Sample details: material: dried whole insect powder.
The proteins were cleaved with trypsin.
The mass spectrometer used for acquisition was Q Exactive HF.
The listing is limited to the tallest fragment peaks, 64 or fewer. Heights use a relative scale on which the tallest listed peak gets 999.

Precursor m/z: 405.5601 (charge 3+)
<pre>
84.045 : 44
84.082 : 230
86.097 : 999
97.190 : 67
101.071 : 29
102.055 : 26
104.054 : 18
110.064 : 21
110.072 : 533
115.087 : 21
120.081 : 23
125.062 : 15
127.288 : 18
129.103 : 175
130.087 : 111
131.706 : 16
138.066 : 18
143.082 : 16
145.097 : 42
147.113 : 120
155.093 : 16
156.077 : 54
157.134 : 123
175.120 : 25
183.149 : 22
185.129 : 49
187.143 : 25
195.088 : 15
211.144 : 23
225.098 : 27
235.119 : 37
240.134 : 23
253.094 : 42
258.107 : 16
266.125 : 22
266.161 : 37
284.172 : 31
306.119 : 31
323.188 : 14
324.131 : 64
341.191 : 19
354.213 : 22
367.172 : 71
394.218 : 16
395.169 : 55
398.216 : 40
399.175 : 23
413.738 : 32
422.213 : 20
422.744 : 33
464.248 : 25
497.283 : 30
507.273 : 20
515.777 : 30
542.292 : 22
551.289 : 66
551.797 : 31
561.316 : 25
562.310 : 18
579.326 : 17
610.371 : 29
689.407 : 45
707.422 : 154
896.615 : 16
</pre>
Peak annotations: 147.11: y1 +K; 284.17: y2 +H; 341.19: y3 +G; 398.22: y4 +G; 497.28: y5 +V; 610.37: y6 +L; 707.42: y7 +P; 354.21: y7^2; 422.74: y8^2 +H; 515.78: y10^2 +AD; 185.13: b2 +LA; 129.10: y1-18; 130.09: y1-17; 266.16: y2-18; 542.29: y11-18^2; 157.13: a2; 115.09: int(AA-28); 143.08: int(AA); 183.15: int(PL-28); 195.09: int(GH); 211.14: int(PL); 225.10: int(DH-28); 235.12: int(HP); 253.09: int(DH); 258.11: int(AAD); 324.13: int(ADH); 395.17: int(AADH); 561.32: int(PLVGGH); 84.08: imm(K-17); 86.10: imm(L/I); 110.07: imm(H)
Putative peptide: LAADHPLVGGHK
Estimated probability: 0.50
Alternatives: IAADHPLVGGHK (0.50)
Mass alone cannot separate the I and L versions.
Neutral mass: 1213.658 Da